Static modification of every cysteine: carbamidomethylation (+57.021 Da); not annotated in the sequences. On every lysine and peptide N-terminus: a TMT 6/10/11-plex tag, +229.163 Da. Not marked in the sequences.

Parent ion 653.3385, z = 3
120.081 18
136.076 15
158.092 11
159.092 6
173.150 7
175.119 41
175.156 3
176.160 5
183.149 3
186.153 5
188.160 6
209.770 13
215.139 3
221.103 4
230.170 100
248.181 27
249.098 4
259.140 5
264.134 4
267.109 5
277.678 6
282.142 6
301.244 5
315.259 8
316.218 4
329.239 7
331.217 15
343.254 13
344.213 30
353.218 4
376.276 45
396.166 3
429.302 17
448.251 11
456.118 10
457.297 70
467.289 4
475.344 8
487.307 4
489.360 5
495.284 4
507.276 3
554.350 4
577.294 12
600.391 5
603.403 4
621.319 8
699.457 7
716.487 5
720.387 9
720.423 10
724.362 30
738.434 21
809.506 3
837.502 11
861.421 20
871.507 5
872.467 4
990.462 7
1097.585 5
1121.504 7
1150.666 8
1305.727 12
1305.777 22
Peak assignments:
120.081 immonium F
158.092 y1-NH3
175.119 y1
230.170 cleaved tag
249.098 EH-H2O internal
259.140 y2-NH3
264.134 PPS-H2O internal
267.109 EH internal
282.142 PPS internal
316.218 a1
344.213 b1
429.302 a2
448.251 y4
457.297 b2
554.350 b3
577.294 y5
720.423 b5-H2O
724.362 y6
738.434 b5
809.506 a6
837.502 b6
861.421 y7
990.462 y8
1097.585 b8
1121.504 y9
Peptide call: NLPPSVMEHFETATR (confident)
Elemental formula: C83[13C]4H137N22[15N]O26S | Calculated monoisotopic mass: 1956.9930 Da | Precursor error: +0.3 ppm | Backbone bonds with an ion: 11 of 14 | Observed mass: 1956.994 Da

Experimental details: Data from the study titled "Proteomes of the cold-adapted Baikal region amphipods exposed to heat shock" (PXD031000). Experimental condition: organism: Eulimnogammarus verrucosus; material: whole body; mixed conditions: heat shock (24.6 °C, 24 h), control 6 °C before and after exposition, pooled reference. Proteins were proteolysed with trypsin. Measurements were performed with Q Exactive as the instrument. Peaks come from MaxQuant's processed lists, in which most multiply charged fragments are given as 1+.